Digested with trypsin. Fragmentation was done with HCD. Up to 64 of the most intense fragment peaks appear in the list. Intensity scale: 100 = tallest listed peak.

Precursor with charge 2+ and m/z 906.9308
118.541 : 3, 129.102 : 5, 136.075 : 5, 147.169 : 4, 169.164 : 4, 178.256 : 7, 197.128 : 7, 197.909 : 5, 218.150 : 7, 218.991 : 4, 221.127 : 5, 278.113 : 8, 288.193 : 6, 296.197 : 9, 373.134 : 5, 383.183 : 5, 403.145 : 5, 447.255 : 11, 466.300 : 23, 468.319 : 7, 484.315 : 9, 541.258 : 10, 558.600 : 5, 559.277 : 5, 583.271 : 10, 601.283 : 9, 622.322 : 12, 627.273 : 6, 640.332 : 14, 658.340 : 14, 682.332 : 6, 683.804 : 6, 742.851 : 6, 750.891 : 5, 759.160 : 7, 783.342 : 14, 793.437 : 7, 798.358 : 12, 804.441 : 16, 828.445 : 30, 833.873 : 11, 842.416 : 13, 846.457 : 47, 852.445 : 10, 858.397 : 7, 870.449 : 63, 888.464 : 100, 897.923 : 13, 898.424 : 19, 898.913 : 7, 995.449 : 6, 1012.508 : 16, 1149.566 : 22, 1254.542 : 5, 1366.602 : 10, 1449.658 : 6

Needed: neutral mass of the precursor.
Result 1811.847 Da; calc: (m/z − 1.00728) × 2.

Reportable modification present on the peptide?
Nope.

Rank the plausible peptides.
#1 YNEEKHGHEELTQAK | 0.99

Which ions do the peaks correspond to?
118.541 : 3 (n/a), 129.102 : 5 (y1-H2O), 136.075 : 5 (imm. Y), 147.169 : 4 (n/a), 169.164 : 4 (n/a), 178.256 : 7 (n/a), 197.128 : 7 (n/a), 197.909 : 5 (n/a), 218.150 : 7 (y2), 218.991 : 4 (n/a), 221.127 : 5 (n/a), 278.113 : 8 (b2), 288.193 : 6 (n/a), 296.197 : 9 (n/a), 373.134 : 5 (int NEE), 383.183 : 5 (n/a), 403.145 : 5 (n/a), 447.255 : 11 (y4), 466.300 : 23 (n/a), 468.319 : 7 (n/a), 484.315 : 9 (n/a), 541.258 : 10 (n/a), 558.600 : 5 (n/a), 559.277 : 5 (n/a), 583.271 : 10 (n/a), 601.283 : 9 (n/a), 622.322 : 12 (n/a), 627.273 : 6 (n/a), 640.332 : 14 (n/a), 658.340 : 14 (n/a), 682.332 : 6 (n/a), 683.804 : 6 (b11²⁺), 742.851 : 6 (n/a), 750.891 : 5 (n/a), 759.160 : 7 (n/a), 783.342 : 14 (b6-H2O), 793.437 : 7 (n/a), 798.358 : 12 (b13²⁺), 804.441 : 16 (n/a), 828.445 : 30 (n/a), 833.873 : 11 (b14²⁺), 842.416 : 13 (n/a), 846.457 : 47 (n/a), 852.445 : 10 (n/a), 858.397 : 7 (n/a), 870.449 : 63 (n/a), 888.464 : 100 (n/a), 897.923 : 13 (precursor-H2O²⁺), 898.424 : 19 (precursor-NH3²⁺), 898.913 : 7 (n/a), 995.449 : 6 (n/a), 1012.508 : 16 (y9), 1149.566 : 22 (y10), 1254.542 : 5 (n/a), 1366.602 : 10 (b11), 1449.658 : 6 (n/a)

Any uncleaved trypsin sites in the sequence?
1, C-terminal to K5.

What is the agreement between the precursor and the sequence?
Theoretical m/z = 906.9292, thus error = +1.8 ppm.

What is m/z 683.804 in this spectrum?
m/z 683.804 is labelled b11²⁺, which refers to the first 11 residues (YNEEKHGHEEL), charge 2+.